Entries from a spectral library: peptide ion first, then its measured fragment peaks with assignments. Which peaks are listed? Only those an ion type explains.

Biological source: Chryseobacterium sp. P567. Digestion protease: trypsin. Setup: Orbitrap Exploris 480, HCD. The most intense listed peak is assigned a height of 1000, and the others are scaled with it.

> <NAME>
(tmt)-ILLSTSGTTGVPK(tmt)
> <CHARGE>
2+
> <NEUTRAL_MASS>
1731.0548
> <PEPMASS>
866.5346
m/z|INTENSITY|label
473.328|1000|y2
230.170|435|cleaved tag
343.254|317|b1
456.338|311|b2
569.422|213|b3
315.259|163|a1
656.454|112|b4
1259.739|108|b11
1160.672|90|b10
1163.646|71|y10
629.416|68|y4
376.275|57|y1
757.501|52|b5
976.569|49|y8 M+1
975.564|49|y8
1077.618|48|y9 M+1
844.532|48|b6
888.533|47|y7
730.460|46|y5
1003.605|44|b8 M+1
1076.615|42|y9
1002.603|40|b8
572.397|35|y3
1276.728|35|y11
739.491|33|b5-H2O
$$$$
Match probability: 0.99

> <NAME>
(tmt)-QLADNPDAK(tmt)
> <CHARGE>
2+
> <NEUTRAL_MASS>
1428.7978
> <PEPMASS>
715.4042
m/z|INTENSITY|label
447.312|1000|y2
657.376|873|b4
230.170|740|cleaved tag
358.228|672|b1
773.434|586|y5
659.392|545|y4
983.498|489|b7
771.418|451|b5
471.312|333|b2
706.893|323|parent-NH3²⁺
959.498|323|y7
1072.579|259|y8
376.276|257|y1
330.233|215|a1
888.460|201|y6
542.349|191|b3
706.401|116|parent-H2O²⁺
1054.538|80|b8
756.406|70|y5-NH3
868.469|68|b6
966.469|68|b7-NH3
443.317|60|a2
562.339|56|y3
743.424|50|a5
$$$$
Match probability: 0.99

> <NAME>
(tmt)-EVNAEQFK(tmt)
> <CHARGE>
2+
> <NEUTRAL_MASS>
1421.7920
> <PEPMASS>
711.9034
m/z|INTENSITY|label
230.170|1000|cleaved tag
359.213|823|b1
703.391|485|parent-NH3²⁺
772.402|483|b5
900.460|434|b6
376.276|431|y1
965.524|408|y6
651.402|396|y3
572.324|380|b3
1064.593|366|y7
523.344|361|y2
458.281|346|b2
331.218|290|a1
851.480|268|y5
780.445|267|y4
643.361|254|b4
1047.530|252|b7
702.897|181|parent-H2O²⁺
430.286|177|a2
744.407|117|a5
615.365|112|a4
872.466|104|a6
634.377|82|y3-NH3
948.497|80|y6-NH3
544.329|70|a3
1019.536|60|a7
$$$$
Match probability: 0.99